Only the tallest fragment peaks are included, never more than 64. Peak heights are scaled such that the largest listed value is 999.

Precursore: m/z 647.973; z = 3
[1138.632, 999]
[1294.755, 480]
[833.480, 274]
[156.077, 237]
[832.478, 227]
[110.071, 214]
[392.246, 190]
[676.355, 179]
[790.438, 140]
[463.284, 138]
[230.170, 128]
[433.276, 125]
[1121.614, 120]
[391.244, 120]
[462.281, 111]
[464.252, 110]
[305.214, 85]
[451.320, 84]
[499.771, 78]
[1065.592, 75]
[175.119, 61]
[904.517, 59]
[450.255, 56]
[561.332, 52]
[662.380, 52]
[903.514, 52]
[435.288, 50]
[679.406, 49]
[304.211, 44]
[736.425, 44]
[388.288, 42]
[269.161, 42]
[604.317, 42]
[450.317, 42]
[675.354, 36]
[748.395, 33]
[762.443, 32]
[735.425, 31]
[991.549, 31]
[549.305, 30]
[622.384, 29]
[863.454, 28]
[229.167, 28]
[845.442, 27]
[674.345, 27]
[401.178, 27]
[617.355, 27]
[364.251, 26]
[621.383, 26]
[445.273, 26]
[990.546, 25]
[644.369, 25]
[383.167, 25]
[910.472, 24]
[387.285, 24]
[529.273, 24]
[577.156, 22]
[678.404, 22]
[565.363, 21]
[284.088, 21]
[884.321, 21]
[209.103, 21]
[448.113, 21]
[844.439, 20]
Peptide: (+304.21)-QQTQHAVEGDC(+57.02)DIH, high
Modifications: a TMTpro tag on the N-terminus and carbamidomethylation on C11
Calculated monoisotopic mass: 1940.8971 Da
Share of listed intensity explained: 23%
Source protein: Alpha-2-HS-glycoprotein (AHSG, P12763)
Protein positions: 104-117
Precursor neutral mass: 1940.897 Da
Cleavage: one end was not made by the enzyme
Order taken from the database: E8-D12
Peak identities: 110.07 imm(H), 156.08 y1, 269.16 y2, 305.21 tag ion, 433.28 b1, 448.11 internal-GDC(+57.02)D, 464.25 b5++, 499.77 b6++, 549.31 b7++, 561.33 b2, 644.37 b3-H2O, 662.38 b3, 762.44 a4, 790.44 b4, 910.47 b5-NH3

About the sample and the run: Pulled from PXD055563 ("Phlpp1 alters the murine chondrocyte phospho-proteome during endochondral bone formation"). Organism: Mus musculus. Sample conditions: material: chondrocytes; extract: total protein (unenriched); fraction: 06. Proteolysis was carried out with trypsin. These spectra were measured on Orbitrap Fusion Lumos.